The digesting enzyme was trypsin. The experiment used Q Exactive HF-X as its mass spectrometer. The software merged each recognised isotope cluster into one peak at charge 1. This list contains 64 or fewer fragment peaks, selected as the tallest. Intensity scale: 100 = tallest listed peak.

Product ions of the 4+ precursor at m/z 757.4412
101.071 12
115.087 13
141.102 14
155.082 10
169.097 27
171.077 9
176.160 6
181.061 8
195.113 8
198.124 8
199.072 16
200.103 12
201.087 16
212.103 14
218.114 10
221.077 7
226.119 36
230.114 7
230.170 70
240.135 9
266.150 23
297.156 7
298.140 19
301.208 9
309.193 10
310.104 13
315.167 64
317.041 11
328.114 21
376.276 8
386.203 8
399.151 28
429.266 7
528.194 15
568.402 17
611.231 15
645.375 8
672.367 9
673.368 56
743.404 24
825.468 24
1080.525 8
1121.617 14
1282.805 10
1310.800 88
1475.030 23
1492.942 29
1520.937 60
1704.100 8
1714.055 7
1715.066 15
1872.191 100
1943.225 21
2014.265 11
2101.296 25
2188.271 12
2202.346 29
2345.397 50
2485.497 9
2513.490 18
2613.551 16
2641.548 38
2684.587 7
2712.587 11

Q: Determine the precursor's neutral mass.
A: From (m/z − 1.00728) × 4 we get 3025.736 Da.

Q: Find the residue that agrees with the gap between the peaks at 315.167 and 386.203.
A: A gap of 71.036 fits alanine (A), residue mass 71.037.

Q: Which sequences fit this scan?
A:
1. [+229.1629]-AQGWAPLK[+229.1629]PLPPSAK[+229.1629]DPAQAPQA: 99%

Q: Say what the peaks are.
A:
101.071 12 Q immonium
115.087 13 ?
141.102 14 ?
155.082 10 ?
169.097 27 ?
171.077 9 ?
176.160 6 ?
181.061 8 ?
195.113 8 ?
198.124 8 ?
199.072 16 ?
200.103 12 y2-H2O
201.087 16 y2-NH3
212.103 14 ?
218.114 10 y2
221.077 7 ?
226.119 36 ?
230.114 7 ?
230.170 70 whole tag
240.135 9 ?
266.150 23 ?
297.156 7 y3-H2O
298.140 19 y3-NH3
301.208 9 b1
309.193 10 ?
310.104 13 ?
315.167 64 y3
317.041 11 ?
328.114 21 ?
376.276 8 ?
386.203 8 y4
399.151 28 ?
429.266 7 b2
528.194 15 ?
568.402 17 int PLK[+229.1629]
611.231 15 ?
645.375 8 ?
672.367 9 b4
673.368 56 ?
743.404 24 b5
825.468 24 int PPSAK[+229.1629]D
1080.525 8 ?
1121.617 14 ?
1282.805 10 a8
1310.800 88 b8
1475.030 23 ?
1492.942 29 a10
1520.937 60 b10
1704.100 8 ?
1714.055 7 ?
1715.066 15 ?
1872.191 100 ?
1943.225 21 ?
2014.265 11 ?
2101.296 25 ?
2188.271 12 ?
2202.346 29 ?
2345.397 50 b16
2485.497 9 a18
2513.490 18 b18
2613.551 16 a19
2641.548 38 b19
2684.587 7 a20
2712.587 11 b20

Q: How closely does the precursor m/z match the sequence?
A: Against the calculated m/z of 757.4403, the error is +1.2 ppm.

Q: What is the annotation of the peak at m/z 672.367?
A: Identity of m/z 672.367: b4 - the first 4 residues (AQGW), charge 1+.